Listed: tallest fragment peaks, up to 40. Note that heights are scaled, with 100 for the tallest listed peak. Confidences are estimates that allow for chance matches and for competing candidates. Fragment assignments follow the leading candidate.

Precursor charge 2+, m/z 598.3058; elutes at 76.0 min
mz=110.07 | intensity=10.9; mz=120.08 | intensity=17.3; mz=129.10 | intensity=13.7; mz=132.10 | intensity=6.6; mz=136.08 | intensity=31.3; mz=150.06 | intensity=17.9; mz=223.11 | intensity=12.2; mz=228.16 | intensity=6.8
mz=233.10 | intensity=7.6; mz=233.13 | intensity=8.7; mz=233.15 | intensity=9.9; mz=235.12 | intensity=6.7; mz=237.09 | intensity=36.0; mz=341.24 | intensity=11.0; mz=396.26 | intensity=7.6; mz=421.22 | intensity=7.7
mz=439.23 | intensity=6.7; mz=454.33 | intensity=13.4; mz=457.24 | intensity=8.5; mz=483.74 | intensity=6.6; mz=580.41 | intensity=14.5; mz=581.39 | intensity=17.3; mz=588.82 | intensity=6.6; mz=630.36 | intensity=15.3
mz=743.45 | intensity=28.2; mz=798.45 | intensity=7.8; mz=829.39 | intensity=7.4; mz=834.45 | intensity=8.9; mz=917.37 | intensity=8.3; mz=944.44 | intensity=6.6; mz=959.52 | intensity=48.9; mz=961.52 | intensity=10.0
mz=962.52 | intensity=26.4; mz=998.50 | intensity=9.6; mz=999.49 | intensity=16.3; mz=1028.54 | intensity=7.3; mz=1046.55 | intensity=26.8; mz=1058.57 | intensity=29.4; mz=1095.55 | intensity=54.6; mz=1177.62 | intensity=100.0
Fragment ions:
- 959.52: b9
- 237.09: y2
- 136.08: imm(Y)
- 743.45: b7
- 1046.55: b10
- 150.06: y1
- 630.36: b6
- 1028.54: b10-H2O
Candidate: KPYAGILSESM (prob. 90%)
PTMs: none
Molecular formula: C53H86N12O17S
Bond coverage: 4 of 10
Source protein: Ectopic P granules protein 5 homolog (EPG5, Q9HCE0)
Residues: 934-944
Taxon: Homo sapiens
Measured neutral mass: 1194.597 Da

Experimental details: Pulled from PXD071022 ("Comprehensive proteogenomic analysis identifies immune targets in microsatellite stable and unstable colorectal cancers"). Origin (species): Homo sapiens. Sample conditions: material: primary tumor tissue (colon); clinical group: colorectal adenocarcinoma; extract: HLA class I peptides (W6/32 immunoprecipitation). The spectra come from peptides that were not subjected to protease digestion. The experiment used Orbitrap Ascend as its mass spectrometer.